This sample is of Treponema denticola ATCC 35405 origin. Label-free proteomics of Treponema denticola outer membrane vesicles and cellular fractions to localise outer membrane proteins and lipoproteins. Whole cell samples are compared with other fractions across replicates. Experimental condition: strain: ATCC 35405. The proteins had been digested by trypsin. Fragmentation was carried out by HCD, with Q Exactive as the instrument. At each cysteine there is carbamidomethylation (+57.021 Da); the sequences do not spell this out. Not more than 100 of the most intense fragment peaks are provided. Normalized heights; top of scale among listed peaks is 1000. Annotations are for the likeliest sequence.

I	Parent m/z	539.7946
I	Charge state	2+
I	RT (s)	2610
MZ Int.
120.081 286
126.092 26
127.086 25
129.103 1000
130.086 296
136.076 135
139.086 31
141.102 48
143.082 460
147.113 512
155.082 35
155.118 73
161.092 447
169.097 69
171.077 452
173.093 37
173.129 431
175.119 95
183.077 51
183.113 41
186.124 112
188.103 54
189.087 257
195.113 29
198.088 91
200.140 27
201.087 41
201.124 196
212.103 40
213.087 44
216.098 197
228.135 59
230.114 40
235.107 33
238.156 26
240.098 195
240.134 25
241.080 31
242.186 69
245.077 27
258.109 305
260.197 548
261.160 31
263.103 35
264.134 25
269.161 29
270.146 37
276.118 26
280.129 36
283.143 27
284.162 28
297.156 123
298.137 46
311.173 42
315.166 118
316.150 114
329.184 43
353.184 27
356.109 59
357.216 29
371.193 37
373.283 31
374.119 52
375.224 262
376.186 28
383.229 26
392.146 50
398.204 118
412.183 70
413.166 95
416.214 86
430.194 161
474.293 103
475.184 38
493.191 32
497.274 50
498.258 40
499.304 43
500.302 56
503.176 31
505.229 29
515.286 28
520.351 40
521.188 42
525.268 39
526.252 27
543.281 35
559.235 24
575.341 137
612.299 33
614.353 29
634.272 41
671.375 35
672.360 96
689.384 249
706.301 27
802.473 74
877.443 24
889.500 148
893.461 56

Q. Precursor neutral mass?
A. 1077.575 Da [(m/z − 1.00728) × 2].

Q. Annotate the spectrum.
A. 147.113 = y1 +K; 260.197 = y2 +I; 373.283 = y3 +L; 520.351 = y4 +F; 893.461 = y7 +EED; 186.124 = b2 +GK; 315.166 = b3 +E; 559.235 = b5 +ED; 706.301 = b6 +F; 129.103 = y1-18; 130.086 = y1-17; 242.186 = y2-18; 169.097 = b2-17; 297.156 = b3-18; 298.137 = b3-17; 356.109 = int. EED-18; 374.119 = int. EED; 376.186 = int. DFL; 392.146 = int. EDF; 505.229 = int. EDFL; 521.188 = int. EEDF; 120.081 = F immonium

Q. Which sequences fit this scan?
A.
#1 GKEEDFLIK (prob. 95%)

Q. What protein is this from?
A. Uncharacterized protein (TDE_2221, Q73KJ7), residues 259 to 267.